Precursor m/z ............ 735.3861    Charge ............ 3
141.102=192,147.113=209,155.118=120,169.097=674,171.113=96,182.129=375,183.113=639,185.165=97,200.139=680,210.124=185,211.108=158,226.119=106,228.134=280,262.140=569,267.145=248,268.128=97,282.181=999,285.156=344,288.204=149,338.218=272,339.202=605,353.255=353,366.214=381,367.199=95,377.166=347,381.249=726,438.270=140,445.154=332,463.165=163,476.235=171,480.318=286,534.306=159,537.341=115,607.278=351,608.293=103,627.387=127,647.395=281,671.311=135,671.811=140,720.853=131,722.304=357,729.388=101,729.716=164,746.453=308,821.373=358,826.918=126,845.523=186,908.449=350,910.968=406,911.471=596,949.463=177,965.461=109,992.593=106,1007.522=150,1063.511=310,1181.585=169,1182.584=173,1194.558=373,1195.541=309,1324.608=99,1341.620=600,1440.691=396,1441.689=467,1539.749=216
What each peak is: 147.113 [y1+]; 262.140 [y2+]; 377.166 [y3+]; 476.235 [y4+]; 607.278 [y5+]; 722.304 [y6+]; 821.373 [y7+]; 949.463 [y8+]; 1063.511 [y9+]; 1194.558 [y10+]; 1341.620 [y11+]; 671.311 [y11++]; 1440.691 [y12+]; 720.853 [y12++]; 1539.749 [y13+]; 826.918 [y14++]; 910.968 [y16++]; 228.134 [b2+]; 285.156 [b3+]; 1324.608 [y11-NH3+]; 210.124 [b2-H2O+]; 211.108 [b2-NH3+]; 267.145 [b3-H2O+]; 268.128 [b3-NH3+]; 366.214 [b4-H2O+]; 367.199 [b4-NH3+]; 534.306 [b6-H2O+]; 647.395 [b7-H2O+]; 746.453 [b8-H2O+]; 845.523 [b9-H2O+]; 992.593 [b10-H2O+]; 200.139 [a2+]; 729.388 [prec-H2O+++]; 729.716 [prec-NH3+++]; 141.102 [PA-CO internal]; 169.097 [PA internal]; 282.181 [PAL internal]; 381.249 [VPAL internal]; 480.318 [PALVV internal]; 627.387 [PALVVF internal]; 671.811 [y11++ isotope]; 911.471 [y16++ isotope]; 1441.689 [y12+ isotope]
Potential peptides:
1. QVGVPALVVFMNKVDMVDDK: 0.99
Modifications: none | Formula: C98H162N24O29S2 | Precursor mass error: -0.7 ppm | Share of listed intensity explained: 73% | Bond coverage: 17 of 19 | Residues whose order the peaks leave open: Q1-V2, P5-A6

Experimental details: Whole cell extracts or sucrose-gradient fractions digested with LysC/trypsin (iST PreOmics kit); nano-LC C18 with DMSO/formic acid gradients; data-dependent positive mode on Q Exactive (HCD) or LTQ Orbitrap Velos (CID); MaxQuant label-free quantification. Recorded for this sample: organism: Bdellovibrio bacteriovorus; material: cells; extract: whole cell extract; method: Q Exactive, HCD, 120 min gradient. The peptides come from proteins digested with trypsin. The experiment used HCD for fragmentation.